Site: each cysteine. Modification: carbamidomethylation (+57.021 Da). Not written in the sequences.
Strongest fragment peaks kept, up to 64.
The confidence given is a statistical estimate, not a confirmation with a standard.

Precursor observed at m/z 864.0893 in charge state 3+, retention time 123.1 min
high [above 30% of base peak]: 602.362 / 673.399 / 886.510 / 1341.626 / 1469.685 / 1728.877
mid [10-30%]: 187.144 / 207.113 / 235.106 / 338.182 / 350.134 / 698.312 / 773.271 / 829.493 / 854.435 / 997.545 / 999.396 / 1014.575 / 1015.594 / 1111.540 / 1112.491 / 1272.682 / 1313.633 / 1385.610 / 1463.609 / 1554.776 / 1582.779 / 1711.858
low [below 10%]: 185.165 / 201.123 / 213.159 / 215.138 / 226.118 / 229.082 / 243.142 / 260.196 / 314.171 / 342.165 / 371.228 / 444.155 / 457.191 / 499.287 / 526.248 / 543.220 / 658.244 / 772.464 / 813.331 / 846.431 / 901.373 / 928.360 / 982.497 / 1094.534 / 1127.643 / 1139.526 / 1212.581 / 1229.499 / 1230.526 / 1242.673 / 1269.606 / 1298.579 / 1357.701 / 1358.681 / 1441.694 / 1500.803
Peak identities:
207.113 a(2)
235.106 b(2)
350.134 b(3)
371.228 int(GSIL)
444.155 int(PGCE)
543.220 int(PGCEV)
602.362 y(6)
658.244 int(PGCEVD)
673.399 y(7)
772.464 y(8)
829.493 y(9)
886.510 y(10)
901.373 b(17)-NH3++
997.545 y(11)-NH3
1014.575 y(11)
1127.643 y(12)
1242.673 y(13)
1357.701 y(14)
1463.609 b(13)
First choice: SFDVNKPGCEVDDLQGGVAGGSILR
Assignment confidence: 90%
PTMs: only the fixed ones
Chemical formula: C109H176N32O39S
Theoretical neutral mass: 2589.2493 Da
Precursor mass error: -1.3 ppm
Backbone bonds with an ion: 11 of 24
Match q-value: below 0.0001
Protein: protein-synthesizing GTPase (A0A3Q0KJF0)
Taxon: Schistosoma mansoni
Observed mass: 2589.246 Da

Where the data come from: Species of origin: Schistosoma mansoni. Experimental condition: material: male head; time: adult, 45 days after mouse infection; sex: male. Enzyme: trypsin.